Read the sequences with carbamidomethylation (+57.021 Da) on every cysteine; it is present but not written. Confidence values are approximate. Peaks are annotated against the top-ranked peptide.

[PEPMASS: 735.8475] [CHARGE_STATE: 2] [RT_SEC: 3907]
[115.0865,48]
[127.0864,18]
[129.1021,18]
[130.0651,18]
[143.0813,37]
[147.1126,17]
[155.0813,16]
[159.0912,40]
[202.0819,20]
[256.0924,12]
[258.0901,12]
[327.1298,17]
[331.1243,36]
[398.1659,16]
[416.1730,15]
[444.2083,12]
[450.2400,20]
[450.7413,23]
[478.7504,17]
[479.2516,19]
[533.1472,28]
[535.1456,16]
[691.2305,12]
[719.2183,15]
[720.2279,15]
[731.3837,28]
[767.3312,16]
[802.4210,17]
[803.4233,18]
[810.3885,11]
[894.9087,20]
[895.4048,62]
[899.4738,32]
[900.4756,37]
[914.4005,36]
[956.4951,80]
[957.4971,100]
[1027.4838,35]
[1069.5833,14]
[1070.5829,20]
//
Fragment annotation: 767.3312 y6, 914.4005 y7, 1027.4838 y8, 202.0819 b2, 331.1243 b3, 444.2083 b4
Suggested sequence: SNEIIFYQDGER [probable]
Formula: C64H95N17O23; Theoretical neutral mass: 1469.6787 Da; Mass error: +1.2 ppm; Backbone bonds with an ion: 5 of 11; Precursor neutral mass: 1469.680 Da
Likely interfering peptide: AADGTPCCDWIGPAGSGHFVK, charge 3, m/z 734.99; its peaks: 143.0813 b2, 147.1126 y1, 731.3837 y7, 802.4210 y8, 899.4738 y9, 956.4951 y10, 1069.5833 y11

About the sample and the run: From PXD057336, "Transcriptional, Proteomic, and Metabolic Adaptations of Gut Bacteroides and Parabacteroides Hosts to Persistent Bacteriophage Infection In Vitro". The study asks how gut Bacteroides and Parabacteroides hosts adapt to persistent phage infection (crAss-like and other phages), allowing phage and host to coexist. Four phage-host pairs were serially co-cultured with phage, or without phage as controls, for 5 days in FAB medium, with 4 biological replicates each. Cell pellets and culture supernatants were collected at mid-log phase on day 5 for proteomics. The proteins underwent trypsin digestion. The mass spectrometer used was Orbitrap Exploris 480, with HCD as the fragmentation method.